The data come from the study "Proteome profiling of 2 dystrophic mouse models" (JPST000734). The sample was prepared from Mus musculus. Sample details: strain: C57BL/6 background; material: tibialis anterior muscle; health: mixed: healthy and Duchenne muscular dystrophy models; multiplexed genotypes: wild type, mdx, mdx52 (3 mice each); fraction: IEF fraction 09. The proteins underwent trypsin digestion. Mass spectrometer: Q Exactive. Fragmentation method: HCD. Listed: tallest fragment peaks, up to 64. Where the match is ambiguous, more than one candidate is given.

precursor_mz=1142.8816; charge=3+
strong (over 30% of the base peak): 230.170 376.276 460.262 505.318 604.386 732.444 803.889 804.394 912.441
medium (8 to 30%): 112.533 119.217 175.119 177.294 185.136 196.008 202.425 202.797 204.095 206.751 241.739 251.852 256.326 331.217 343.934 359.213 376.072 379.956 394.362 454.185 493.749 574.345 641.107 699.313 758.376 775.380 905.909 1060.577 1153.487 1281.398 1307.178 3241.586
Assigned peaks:
376.28 y1
505.32 y2
604.39 y3
732.44 y5
1060.58 y8
359.21 b1
460.26 b2
775.38 b4
912.44 b5
699.31 b10 2+
331.22 a1
230.17 tag ion
Possible sequences:
1. (+229.16)-ETPW(+31.99)HGQGQDQGQGPSQESAAEQGAVEK(+229.16) (confidence 40%)
Observed mass: 3425.623 Da